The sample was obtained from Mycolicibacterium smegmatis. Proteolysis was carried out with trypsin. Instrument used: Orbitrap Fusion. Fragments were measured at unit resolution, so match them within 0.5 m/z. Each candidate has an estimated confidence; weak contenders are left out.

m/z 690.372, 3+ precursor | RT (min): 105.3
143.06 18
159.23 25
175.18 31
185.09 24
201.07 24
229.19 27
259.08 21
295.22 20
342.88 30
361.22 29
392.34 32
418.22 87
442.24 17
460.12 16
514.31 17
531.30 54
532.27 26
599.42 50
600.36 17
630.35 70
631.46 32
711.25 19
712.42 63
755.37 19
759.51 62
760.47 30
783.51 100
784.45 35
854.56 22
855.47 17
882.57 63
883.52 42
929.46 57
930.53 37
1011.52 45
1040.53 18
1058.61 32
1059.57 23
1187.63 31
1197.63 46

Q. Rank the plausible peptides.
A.
* ERIEAIAVEEGLEVLGWR | 99%

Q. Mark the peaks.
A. 175.18 [y1], 361.22 [y2], 418.22 [y3], 531.30 [y4], 630.35 [y5], 759.51 [y6], 929.46 [y8], 1058.61 [y9], 1187.63 [y10], 712.42 [b6], 783.51 [b7], 392.34 [b7(2+)], 882.57 [b8], 442.24 [b8(2+)], 1011.52 [b9], 1197.63 [b11], 514.31 [y4-NH3], 1040.53 [y9-H2O], 755.37 [a7], 599.42 [b11(2+) or b5], 854.56 [a8 or y7-H2O], 159.23 [imm. W], 532.27 [y4 M+1], 631.46 [y5 M+1], 760.47 [y6 M+1], 784.45 [b7 M+1], 883.52 [b8 M+1], 930.53 [y8 M+1], 1059.57 [y9 M+1]

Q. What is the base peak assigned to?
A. m/z 783.51: b7, the first 7 residues (ERIEAIA), charge 1+.